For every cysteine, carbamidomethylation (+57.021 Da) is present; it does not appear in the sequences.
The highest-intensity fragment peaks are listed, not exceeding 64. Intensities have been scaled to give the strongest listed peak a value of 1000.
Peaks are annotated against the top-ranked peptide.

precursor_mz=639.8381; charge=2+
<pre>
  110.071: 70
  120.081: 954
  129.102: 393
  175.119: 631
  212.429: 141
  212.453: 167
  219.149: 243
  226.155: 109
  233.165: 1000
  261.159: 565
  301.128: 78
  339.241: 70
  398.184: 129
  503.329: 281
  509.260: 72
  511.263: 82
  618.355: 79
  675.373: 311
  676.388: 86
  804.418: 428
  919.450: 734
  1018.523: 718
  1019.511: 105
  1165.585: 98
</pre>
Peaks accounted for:
ion	m/z
y1 +R	175.119
y4 +TVK	503.329
y5 +D	618.355
y6 +G	675.373
y7 +E	804.418
y8 +D	919.450
y9 +V	1018.523
y10 +F	1165.585
b2 +IF	261.159
a2	233.165
imm. F	120.081
Leading candidate: IFVDEGDTVKR - very strong, 99%
Molecular formula: C56H91N15O19
Calculated mass: 1277.6616 Da
Intensity explained: 77%
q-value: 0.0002

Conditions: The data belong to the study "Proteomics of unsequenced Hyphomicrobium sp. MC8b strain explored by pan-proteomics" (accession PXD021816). The sample originates from Hyphomicrobium sp. MC8b. Experimental condition: strain: MC8b; material: cells; medium: mineral minimal medium; time: exponential phase; genome: PRJEB40967. Protease used: trypsin. Which instrument? Q Exactive HF.